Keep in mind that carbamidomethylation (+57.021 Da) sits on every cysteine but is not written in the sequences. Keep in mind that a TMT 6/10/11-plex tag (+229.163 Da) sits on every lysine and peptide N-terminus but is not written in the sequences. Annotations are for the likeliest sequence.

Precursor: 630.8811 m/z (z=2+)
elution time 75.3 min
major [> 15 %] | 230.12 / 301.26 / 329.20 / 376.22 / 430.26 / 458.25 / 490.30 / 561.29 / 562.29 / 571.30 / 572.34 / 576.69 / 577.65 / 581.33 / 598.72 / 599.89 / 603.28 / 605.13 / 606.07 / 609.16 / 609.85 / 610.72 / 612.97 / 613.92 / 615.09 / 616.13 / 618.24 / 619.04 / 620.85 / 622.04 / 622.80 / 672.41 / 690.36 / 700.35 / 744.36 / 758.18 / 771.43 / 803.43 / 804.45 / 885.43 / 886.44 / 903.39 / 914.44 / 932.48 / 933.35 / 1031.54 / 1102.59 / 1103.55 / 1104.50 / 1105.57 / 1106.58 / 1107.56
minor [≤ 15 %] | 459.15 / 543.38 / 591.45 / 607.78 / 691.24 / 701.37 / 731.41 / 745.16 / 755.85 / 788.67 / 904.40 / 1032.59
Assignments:
376.22: y1 +K
490.30: y2 +N
561.29: y3 +A
690.36: y4 +E
803.43: y5 +I
932.48: y6 +E
329.20: b1 +V
458.25: b2 +E
571.30: b3 +I
700.35: b4 +E
771.43: b5 +A
885.43: b6 +N
914.44: y6-H2O
301.26: a1
430.26: a2
543.38: a3 or y3-H2O
672.41: a4 or y4-H2O
622.04: precursor-H2O^2
459.15: b2+i
562.29: y3+i
572.34: b3+i
691.24: y4+i
701.37: b4+i
804.45: y5+i
886.44: b6+i
933.35: y6+i
Top hit: VEIEANK
Confidence in the match: confident
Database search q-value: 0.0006; From protein: PDZ domain-containing protein 8 (Pdzd8, B9EJ80); Protein positions: 913-919; Species: Mus musculus; Observed mass: 1259.748 Da; Order not fixed by the main ion series: none

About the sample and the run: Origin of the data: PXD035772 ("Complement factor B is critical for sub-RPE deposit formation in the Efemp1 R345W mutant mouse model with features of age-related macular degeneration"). The sample under study is from Mus musculus. The enzyme used for digestion was trypsin. Spectra from Orbitrap Fusion Lumos, fragmentation method CID. Low-resolution MS/MS; allow 0.5 m/z on fragment masses.